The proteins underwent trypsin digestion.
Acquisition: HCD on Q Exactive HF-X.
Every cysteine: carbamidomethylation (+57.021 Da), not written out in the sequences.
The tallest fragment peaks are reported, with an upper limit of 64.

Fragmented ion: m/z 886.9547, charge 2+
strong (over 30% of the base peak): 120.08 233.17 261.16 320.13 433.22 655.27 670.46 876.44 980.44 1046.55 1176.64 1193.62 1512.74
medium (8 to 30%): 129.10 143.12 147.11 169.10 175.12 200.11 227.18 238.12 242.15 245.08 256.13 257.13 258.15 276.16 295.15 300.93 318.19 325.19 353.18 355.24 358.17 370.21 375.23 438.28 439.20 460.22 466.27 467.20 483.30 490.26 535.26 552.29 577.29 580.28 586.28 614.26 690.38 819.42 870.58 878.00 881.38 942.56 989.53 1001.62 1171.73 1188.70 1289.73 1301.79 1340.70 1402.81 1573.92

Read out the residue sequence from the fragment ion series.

The 2+ precursor at m/z 886.9547 corresponds to a neutral mass of 1771.895 Da.

y series, read from the C-terminus, beginning at water plus a proton (19.018):
y1 147.11: +128.09 = K
y2 276.16: +129.05 = E
y3 375.23: +99.07 = V
y4 490.26: +115.03 = D
y5 577.29: +87.03 = S
y6 690.38: +113.09 = L/I
y7 819.42: +129.04 = E
y8 876.44: +57.02 = G
y9 989.53: +113.09 = L/I
y10 1046.55: +57.02 = G
y11 1193.62: +147.07 = F
y12 1340.70: +147.08 = F
y14 1512.74: +172.04 = a mass that would fit D + G
Step from the final y ion to the whole peptide (MH+): 260.16 = a mass that would fit F + L/I

b ions in order from the N-terminus, measured from a proton (1.007):
b2 261.16: +260.15 = a mass that would fit F + L/I
b3 318.19: +57.03 = G
b4 433.22: +115.03 = D
b5 580.28: +147.06 = F

What the steps support is (260.15 Da)GDFFGLGELSDVEK; they leave the rest open. Leu and Ile weigh the same, so both are written L.

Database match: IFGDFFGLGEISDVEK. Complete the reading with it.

The gap of 260.15 is IF, calculated 260.152.
Whole peptide: calculated 1771.867 Da, measured 1771.895.

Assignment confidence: near certain, 99%
Peak assignments:
| m/z | ion |
|---|---|
| 120.08 | imm. F |
| 129.10 | y1-H2O |
| 147.11 | y1 |
| 233.17 | a2 |
| 258.15 | y2-H2O |
| 261.16 | b2 |
| 276.16 | y2 |
| 295.15 | internal FF |
| 318.19 | b3 |
| 320.13 | internal FGD |
| 375.23 | y3 |
| 433.22 | b4 |
| 467.20 | internal FGDF |
| 490.26 | y4 |
| 552.29 | a5 |
| 577.29 | y5 |
| 580.28 | b5 |
| 690.38 | y6 |
| 819.42 | y7 |
| 876.44 | y8 |
| 989.53 | y9 |
| 1046.55 | y10 |
| 1193.62 | y11 |
| 1340.70 | y12 |
| 1512.74 | y14 |